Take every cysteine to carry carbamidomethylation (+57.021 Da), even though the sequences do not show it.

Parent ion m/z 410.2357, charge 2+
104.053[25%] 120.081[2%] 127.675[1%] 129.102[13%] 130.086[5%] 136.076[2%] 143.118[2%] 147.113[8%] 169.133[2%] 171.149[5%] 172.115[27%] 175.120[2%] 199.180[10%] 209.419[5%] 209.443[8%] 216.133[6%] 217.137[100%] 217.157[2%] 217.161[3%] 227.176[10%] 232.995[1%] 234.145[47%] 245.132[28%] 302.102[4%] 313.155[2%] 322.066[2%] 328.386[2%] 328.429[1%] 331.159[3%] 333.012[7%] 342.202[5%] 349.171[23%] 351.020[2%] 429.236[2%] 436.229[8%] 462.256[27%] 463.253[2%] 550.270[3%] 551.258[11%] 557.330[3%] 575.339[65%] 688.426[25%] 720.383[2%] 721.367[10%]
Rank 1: MLILDSK
Reliability: 0.99
Could also be: none close
Elemental formula: C36H66N8O11S
Precursor error: -0.4 ppm
Intensity explained: 78%
Backbone bonds with an ion: 6 of 6
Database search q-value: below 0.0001
Species: Liquorilactobacillus hordei
Measured neutral mass: 818.457 Da
Fragment ions:
* 147.113 = y_1
* 234.145 = y_2
* 349.171 = y_3
* 462.256 = y_4
* 575.339 = y_5
* 688.426 = y_6
* 245.132 = b_2
* 129.102 = y_1-H2O
* 130.086 = y_1-NH3
* 216.133 = y_2-H2O
* 331.159 = y_3-H2O
* 557.330 = y_5-H2O
* 217.137 = a_2
* 199.180 = internal LI-CO
* 227.176 = internal LI
* 342.202 = internal ILD
* 429.236 = internal ILDS
* 104.053 = Imm-M

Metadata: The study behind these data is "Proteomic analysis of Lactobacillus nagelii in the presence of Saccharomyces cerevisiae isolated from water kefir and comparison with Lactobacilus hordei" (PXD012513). Sample details: organism: Liquorilactobacillus hordei; strain: TMW 1.1822; material: whole culture cells; treatment: none (single culture); time: 10 hour; medium: water kefir medium. The protein sample was treated with trypsin for digestion. These are HCD spectra acquired on Q Exactive HF.